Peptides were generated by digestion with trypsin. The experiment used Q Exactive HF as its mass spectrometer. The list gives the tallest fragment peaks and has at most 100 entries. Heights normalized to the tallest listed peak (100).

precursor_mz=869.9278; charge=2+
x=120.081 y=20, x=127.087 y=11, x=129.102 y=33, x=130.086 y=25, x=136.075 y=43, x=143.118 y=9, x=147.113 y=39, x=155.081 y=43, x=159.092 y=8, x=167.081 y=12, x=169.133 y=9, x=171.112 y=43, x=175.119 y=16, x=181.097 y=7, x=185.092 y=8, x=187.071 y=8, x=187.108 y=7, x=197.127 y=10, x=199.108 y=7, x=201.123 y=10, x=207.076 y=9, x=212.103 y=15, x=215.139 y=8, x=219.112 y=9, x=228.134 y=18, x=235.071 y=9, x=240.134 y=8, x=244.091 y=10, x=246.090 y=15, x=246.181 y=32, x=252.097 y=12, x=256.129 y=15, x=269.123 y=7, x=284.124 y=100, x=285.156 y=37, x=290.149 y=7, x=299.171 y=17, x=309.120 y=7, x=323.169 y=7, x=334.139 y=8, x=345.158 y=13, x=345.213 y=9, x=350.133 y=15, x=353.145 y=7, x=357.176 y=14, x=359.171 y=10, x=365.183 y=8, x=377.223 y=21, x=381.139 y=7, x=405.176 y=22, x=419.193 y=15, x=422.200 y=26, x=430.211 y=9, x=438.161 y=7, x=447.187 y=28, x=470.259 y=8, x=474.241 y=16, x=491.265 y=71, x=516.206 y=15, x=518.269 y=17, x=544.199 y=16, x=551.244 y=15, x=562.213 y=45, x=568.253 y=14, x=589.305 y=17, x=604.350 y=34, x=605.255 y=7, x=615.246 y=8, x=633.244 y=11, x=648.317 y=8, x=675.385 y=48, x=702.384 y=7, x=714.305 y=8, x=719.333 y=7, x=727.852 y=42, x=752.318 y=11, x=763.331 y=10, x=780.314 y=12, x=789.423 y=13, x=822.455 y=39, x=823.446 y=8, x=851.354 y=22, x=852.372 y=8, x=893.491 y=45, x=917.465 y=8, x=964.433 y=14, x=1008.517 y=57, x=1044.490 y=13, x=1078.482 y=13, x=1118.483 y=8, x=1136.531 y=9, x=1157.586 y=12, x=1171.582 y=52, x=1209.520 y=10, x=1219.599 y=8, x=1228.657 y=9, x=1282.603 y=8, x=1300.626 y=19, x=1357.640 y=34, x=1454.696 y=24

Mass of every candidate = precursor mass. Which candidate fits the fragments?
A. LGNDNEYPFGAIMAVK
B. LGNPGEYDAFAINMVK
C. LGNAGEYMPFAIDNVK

Option B: LGNPGEYDAFAINMVK. Matches among the b and y ions: 6 for A, 16 for B and 6 for C.

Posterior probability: 99%
Labelled peaks:
147.113  y_1
246.181  y_2
377.223  y_3
491.265  y_4
604.350  y_5
675.385  y_6
822.455  y_7
893.491  y_8
1008.517  y_9
1171.582  y_10
1300.626  y_11
1357.640  y_12
1454.696  y_13
727.852  y_13^2
171.112  b_2
285.156  b_3
129.102  y_1-H2O
130.086  y_1-NH3
474.241  y_4-NH3
1282.603  y_11-H2O
719.333  y_13-NH3^2
365.183  b_4-NH3
422.200  b_5-NH3
551.244  b_6-NH3
714.305  b_7-NH3
1118.483  b_11-NH3
143.118  a_2
127.087  internal PG-CO
155.081  internal PG
187.071  internal GE
212.103  internal NP
219.112  internal AF
228.134  internal IN
246.090  internal NM
269.123  internal GNP
284.124  internal PGE
290.149  internal AFA
299.171  internal AIN
334.139  internal DAF
345.158  internal NMV
350.133  internal GEY
405.176  internal DAFA
430.211  internal AINM
447.187  internal PGEY
562.213  internal PGEYD
120.081  immonium F
136.075  immonium Y